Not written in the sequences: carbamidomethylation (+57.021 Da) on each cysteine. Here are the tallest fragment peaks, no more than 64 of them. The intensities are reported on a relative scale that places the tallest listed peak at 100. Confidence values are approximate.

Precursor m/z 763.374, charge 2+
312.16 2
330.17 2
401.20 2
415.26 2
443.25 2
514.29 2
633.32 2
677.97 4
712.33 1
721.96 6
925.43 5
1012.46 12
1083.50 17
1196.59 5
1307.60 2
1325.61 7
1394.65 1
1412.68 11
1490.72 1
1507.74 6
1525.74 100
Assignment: LSEIASYEDQKDK
Posterior probability: 0.99
Modified residues: none; Chemical formula: C65H104N16O26; Matched intensity: 89%; Bond coverage: 7 of 12; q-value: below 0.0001; Protein's organism: Phytophthora nicotianae; Observed mass: 1524.733 Da; Order taken from the database: Y7-E8, D9-K13
Annotated peaks: 1525.74: precursor | 1083.50: y9 | 1012.46: y8 | 1412.68: y12 | 1325.61: y11 | 925.43: y7 | 1196.59: y10 | 312.16: b3-H2O | 633.32: y5 | 330.17: b3 | 514.29: b5 | 443.25: b4 | 415.26: a4 | 401.20: internal SEIA | 1394.65: y12-H2O

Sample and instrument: Taxonomy: Phytophthora nicotianae. Sample conditions: material: zoospore flagella membrane fraction; time: zoospore stage; medium: V8 liquid medium, then 2% water agar for 7 days, zoospores released in water; extract: membrane-enriched (Mem-PER), SDS-PAGE gel band in-gel tryptic digest. Peptides were generated by digestion with trypsin. Note that the instrument was timsTOF Pro.